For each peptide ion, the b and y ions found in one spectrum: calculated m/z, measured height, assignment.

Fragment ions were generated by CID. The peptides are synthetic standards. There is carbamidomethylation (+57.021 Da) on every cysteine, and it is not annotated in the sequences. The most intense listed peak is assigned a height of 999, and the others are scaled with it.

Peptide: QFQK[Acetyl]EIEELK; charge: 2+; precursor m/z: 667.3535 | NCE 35
260.197	220	y2
276.134	50	b2
389.239	280	y3
404.193	160	b3
465.761	40	y7++
518.282	929	y4
529.790	330	y8++
537.759	20	b8++
574.298	30	b4
603.324	70	y9++
631.366	639	y5
703.341	30	b5
760.409	999	y6
816.425	60	b6
930.514	619	y7
945.468	50	b7
1058.573	320	y8
1074.510	70	b8
1187.594	90	b9
1205.641	20	y9

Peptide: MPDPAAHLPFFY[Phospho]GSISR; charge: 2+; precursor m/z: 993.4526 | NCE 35
462.267	30	y4
519.289	30	y5
583.254	20	b6
702.329	60	y11++
720.313	70	b7
734.312	10	b12++
737.848	50	y12++
762.318	30	y6
773.366	130	y13++
806.339	50	b14++
821.893	999	y14++
833.397	250	b8
862.881	20	b15++
879.406	440	y15++
909.387	30	y7
927.932	40	y16++
930.450	10	b9
1056.455	50	y8
1077.519	20	b10
1153.508	729	y9
1224.587	20	b11
1266.592	160	y10
1403.651	110	y11
1467.617	20	b12
1474.688	30	y12
1611.670	10	b14
1642.778	30	y14
1724.754	10	b15

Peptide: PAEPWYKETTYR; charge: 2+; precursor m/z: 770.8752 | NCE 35
298.140	158	b3
338.182	37	y2
395.193	37	b4
439.230	49	y3
480.743	12	y7++
540.278	146	y4
551.764	24	b9++
573.783	73	y8++
581.272	61	b5
602.288	24	b10++
622.309	999	y9++
669.320	268	y5
683.819	37	b11++
686.830	256	y10++
722.349	207	y11++
744.335	219	b6
797.415	268	y6
872.430	61	b7
960.479	280	y7
1001.473	49	b8
1102.520	24	b9
1146.558	97	y8
1203.568	24	b10
1243.611	853	y9
1366.631	49	b11
1372.653	37	y10
1443.690	24	y11

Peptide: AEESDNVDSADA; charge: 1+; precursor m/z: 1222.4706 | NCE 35
532.189	20	b5
646.231	50	b6
691.289	70	y7
745.300	460	b7
806.316	30	y8
860.327	290	b8
893.348	80	y9
947.359	300	b9
1018.396	999	b10
1022.391	140	y10
1133.423	949	b11
1151.433	30	y11

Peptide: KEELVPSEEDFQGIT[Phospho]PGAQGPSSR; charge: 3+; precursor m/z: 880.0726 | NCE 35
250.639	10	b4++
258.145	20	b2
300.174	20	b5++
316.162	20	y6++
348.700	30	b6++
349.183	40	y3
351.680	30	y7++
380.191	10	y8++
387.187	30	b3
392.216	30	b7++
428.717	350	y9++
446.236	80	y4
456.737	40	b8++
500.271	70	b4
503.257	390	y5
519.224	130	y10++
521.259	20	b9++
575.766	50	y11++
578.772	20	b10++
599.340	989	b5
604.277	140	y12++
631.316	190	y6
652.306	30	b11++
668.306	100	y13++
696.393	60	b6
702.353	110	y7
716.336	80	b12++
741.840	120	y14++
744.846	70	b13++
759.374	160	y8
783.425	60	b7
799.354	90	y15++
801.388	270	b14++
856.427	539	y9
863.875	70	y16++
891.895	40	b15++
912.467	80	b8
928.397	30	y17++
940.422	50	b16++
968.932	20	b17++
971.913	220	y18++
1004.451	180	b18++
1020.439	999	y19++
1037.441	380	y10
1041.510	50	b9
1068.480	280	b19++
1069.973	120	y20++
1096.991	100	b20++
1126.515	30	y21++
1145.517	40	b21++
1150.525	40	y11
1156.537	60	b10
1189.033	20	b22++
1191.036	30	y22++
1207.547	140	y12
1232.549	50	b23++
1255.558	30	y23++
1303.605	80	b11
1431.664	90	b12
1482.674	20	y14
1488.685	20	b13
1601.769	60	b14
1782.783	20	b15

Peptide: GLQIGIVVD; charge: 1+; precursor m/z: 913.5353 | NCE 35
412.255	30	b4
469.277	40	b5
502.287	20	y5
582.361	270	b6
615.371	70	y6
681.429	729	b7
743.430	40	y7
780.498	999	b8
856.514	70	y8

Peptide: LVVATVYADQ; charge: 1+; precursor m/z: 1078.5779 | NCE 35
383.265	10	b4
484.313	80	b5
496.204	110	y4
583.381	320	b6
595.272	80	y5
696.320	130	y6
746.445	250	b7
767.357	110	y7
817.482	310	b8
866.425	120	y8
932.509	999	b9

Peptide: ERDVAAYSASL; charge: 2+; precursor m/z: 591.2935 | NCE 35
219.134	409	y2
290.171	68	y3
377.203	318	y4
446.712	68	b8++
482.230	114	b9++
500.246	91	b4
525.746	999	b10++
526.772	340	y10++
540.266	386	y5
571.283	136	b5
611.304	91	y6
642.321	386	b6
682.341	45	y7
805.384	636	b7
892.416	159	b8
963.453	681	b9
1050.485	68	b10

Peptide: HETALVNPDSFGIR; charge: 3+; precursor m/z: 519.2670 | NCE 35
175.119	50	y1
276.642	20	b5++
288.203	60	y2
326.177	400	b6++
345.224	210	y3
383.198	330	b7++
396.206	999	y7++
431.725	30	b8++
439.194	60	b4
453.227	759	y8++
489.238	20	b9++
492.293	80	y4
502.762	90	y9++
532.754	80	b10++
552.278	769	b5
559.304	20	y10++
579.325	140	y5
606.288	30	b11++
634.799	30	b12++
651.346	649	b6
691.341	60	b13++
694.352	60	y6
765.389	629	b7
791.405	759	y7
905.448	90	y8

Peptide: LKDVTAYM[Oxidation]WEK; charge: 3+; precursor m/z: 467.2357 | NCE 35
147.113	90	y1
231.621	20	y3++
242.186	70	b2
276.155	40	y2
279.168	160	b5++
305.139	300	y4++
314.687	280	b6++
357.213	20	b3
386.670	999	y5++
396.219	240	b7++
422.189	500	y6++
456.282	130	b4
462.235	320	y3
472.713	20	y7++
522.247	20	y8++
557.329	320	b5
562.776	60	b9++
579.760	40	y9++
609.270	599	y4
627.297	579	b10++
628.366	430	b6
643.808	170	y10++
772.333	719	y5
791.430	30	b7
843.371	280	y6
938.465	10	b8
944.418	10	y7

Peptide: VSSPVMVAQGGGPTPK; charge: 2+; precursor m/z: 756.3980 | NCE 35
244.166	90	y2
371.193	20	b4
442.266	70	y4
456.251	10	y10++
470.261	40	b5
499.287	120	y5
521.771	20	y11++
556.309	100	y6
571.305	30	y12++
601.301	90	b6
613.330	370	y7
619.832	999	y13++
663.348	599	y14++
700.370	200	b7
706.864	70	y15++
741.389	320	y8
771.407	40	b8
812.426	859	y9
899.466	130	b9
911.495	350	y10
956.487	50	b10
1013.508	70	b11
1042.535	350	y11
1070.530	50	b12
1141.603	50	y12
1238.656	120	y13
1268.630	200	b14
1325.688	20	y14
1365.683	20	b15

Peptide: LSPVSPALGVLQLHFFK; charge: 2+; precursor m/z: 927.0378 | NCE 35
397.245	10	b4
441.250	40	y3
484.277	30	b5
578.309	70	y4
652.366	20	b7
685.403	160	y12++
691.393	50	y5
728.919	250	y13++
765.451	50	b8
819.451	90	y6
822.472	10	b9
826.980	999	y15++
870.496	70	y16++
932.535	60	y7
1031.604	50	y8
1034.625	20	b11
1088.625	260	y9
1162.683	20	b12
1201.709	70	y10
1272.746	30	y11
1275.767	30	b13
1369.799	390	y12
1412.826	30	b14
1456.831	120	y13
1555.900	10	y14
1559.894	20	b15